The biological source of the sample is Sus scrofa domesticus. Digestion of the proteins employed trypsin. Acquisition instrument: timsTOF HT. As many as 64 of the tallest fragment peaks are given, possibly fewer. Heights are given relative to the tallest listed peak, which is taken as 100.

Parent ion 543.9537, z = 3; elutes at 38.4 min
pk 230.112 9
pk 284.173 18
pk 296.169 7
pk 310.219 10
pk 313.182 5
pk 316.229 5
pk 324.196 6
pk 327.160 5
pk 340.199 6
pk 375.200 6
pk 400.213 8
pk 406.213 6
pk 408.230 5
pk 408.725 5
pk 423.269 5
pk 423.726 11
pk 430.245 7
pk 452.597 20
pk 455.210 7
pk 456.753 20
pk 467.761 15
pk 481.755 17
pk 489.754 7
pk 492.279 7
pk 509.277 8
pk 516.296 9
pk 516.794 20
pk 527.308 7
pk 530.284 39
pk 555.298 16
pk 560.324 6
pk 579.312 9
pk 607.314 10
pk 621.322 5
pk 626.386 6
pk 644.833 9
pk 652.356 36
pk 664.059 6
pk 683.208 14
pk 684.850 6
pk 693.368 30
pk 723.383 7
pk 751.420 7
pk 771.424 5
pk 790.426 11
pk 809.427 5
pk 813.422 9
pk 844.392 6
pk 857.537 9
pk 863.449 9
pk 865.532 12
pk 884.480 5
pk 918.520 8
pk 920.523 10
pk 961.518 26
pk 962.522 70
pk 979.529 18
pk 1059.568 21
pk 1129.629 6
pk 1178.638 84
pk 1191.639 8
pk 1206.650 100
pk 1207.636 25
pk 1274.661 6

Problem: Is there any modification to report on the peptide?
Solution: Nope.

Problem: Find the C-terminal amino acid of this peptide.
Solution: That is asparagine (N).

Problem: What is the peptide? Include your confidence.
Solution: FPPPNVPGPRFPPPN
Confidence in the match: 0.98

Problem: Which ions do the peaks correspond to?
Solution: 230.112 (y2), 327.160 (y3), 408.230 (internal PGPR), 489.754 (y9(2+)), 530.284 (b10(2+)), 555.298 (internal PGPRF), 644.833 (y12(2+)), 652.356 (b6), 684.850 (y13-NH3(2+)), 693.368 (y13(2+)), 1059.568 (b10), 1178.638 (a11), 1191.639 (y11), 1206.650 (b11)